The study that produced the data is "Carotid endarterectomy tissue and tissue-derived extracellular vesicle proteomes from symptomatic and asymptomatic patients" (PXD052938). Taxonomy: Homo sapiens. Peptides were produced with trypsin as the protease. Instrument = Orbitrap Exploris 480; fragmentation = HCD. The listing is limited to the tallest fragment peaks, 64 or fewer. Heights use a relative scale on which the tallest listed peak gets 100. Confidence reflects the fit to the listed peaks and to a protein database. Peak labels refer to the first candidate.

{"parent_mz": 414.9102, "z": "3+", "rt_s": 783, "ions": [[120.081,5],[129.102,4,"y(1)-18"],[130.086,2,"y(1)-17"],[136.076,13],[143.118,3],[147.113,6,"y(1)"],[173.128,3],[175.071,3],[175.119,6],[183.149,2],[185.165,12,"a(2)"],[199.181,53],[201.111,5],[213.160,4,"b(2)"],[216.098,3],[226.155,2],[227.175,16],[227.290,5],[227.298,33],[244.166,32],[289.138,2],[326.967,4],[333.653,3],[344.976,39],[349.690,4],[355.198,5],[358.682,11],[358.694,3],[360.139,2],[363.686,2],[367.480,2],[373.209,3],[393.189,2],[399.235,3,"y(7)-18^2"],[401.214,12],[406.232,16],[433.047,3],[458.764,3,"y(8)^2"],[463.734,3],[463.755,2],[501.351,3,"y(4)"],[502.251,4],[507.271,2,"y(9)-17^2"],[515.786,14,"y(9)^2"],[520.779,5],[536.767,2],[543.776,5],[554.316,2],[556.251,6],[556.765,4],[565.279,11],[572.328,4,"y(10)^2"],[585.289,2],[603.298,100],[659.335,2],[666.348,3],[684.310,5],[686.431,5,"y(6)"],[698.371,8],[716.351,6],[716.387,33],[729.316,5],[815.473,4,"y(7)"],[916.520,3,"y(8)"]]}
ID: VLNTEANVVRK
Conf.: fairly confident
Alternatives: none
Elemental formula: C53H95N17O17; Explained intensity: 12%; Bonds covered: 7 of 10; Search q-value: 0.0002; From protein: Sulfhydryl oxidase 1 (QSOX1, O00391); Residues: 218-228; Measured neutral mass: 1241.709 Da; Order not fixed by the main ion series: A6-N7, V8-R10